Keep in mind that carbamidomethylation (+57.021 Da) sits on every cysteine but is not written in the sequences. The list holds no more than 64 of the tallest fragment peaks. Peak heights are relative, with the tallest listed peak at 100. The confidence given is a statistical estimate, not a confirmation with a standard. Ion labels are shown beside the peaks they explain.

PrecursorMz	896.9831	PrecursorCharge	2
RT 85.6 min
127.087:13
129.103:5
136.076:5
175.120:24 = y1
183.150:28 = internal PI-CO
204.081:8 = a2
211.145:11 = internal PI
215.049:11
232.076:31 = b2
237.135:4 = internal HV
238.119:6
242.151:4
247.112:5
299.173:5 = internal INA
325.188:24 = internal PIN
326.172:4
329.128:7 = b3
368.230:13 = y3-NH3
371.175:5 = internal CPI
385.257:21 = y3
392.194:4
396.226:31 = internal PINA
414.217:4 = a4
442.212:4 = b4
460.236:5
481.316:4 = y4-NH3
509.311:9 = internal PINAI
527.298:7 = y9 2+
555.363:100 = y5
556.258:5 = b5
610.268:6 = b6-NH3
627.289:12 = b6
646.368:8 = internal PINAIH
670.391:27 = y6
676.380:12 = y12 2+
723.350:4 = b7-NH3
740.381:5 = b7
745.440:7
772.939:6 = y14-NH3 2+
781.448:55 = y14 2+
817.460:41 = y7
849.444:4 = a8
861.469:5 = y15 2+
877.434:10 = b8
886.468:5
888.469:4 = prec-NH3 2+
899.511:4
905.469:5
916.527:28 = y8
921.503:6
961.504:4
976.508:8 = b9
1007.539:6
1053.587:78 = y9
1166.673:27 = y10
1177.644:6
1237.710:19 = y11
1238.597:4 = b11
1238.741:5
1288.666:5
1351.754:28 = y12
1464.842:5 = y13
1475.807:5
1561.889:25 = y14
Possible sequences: {"ACPINAIHVFDGIPIR": 0.99}
Modified residues: only the fixed ones; Formula: C81H129N23O21S; Explained intensity: 86%; Backbone bonds with an ion: 13 of 15; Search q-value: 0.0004; Order taken from the database: G12-I13, P14-I15

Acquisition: The sample is from Methanococcus maripaludis. The study asks which genes and proteins of the methanogenic archaeon Methanococcus maripaludis respond to selenium supply. Five replicate cultures grown with selenite (culture 0) were serially passaged eight times in selenium-free medium (cultures 1 to 8), and the proteome and transcriptome of selenium-adequate and selenium-depleted cells were compared. Selenium sources and putative transporter mutants were further tested with a reporter strain. Sample details: strain: JJ (DSM 2067); genome: CP026606; material: cells; medium: McSe medium. Proteolysis was carried out with trypsin. For these measurements the instrument was Q Exactive and fragmentation was done by HCD.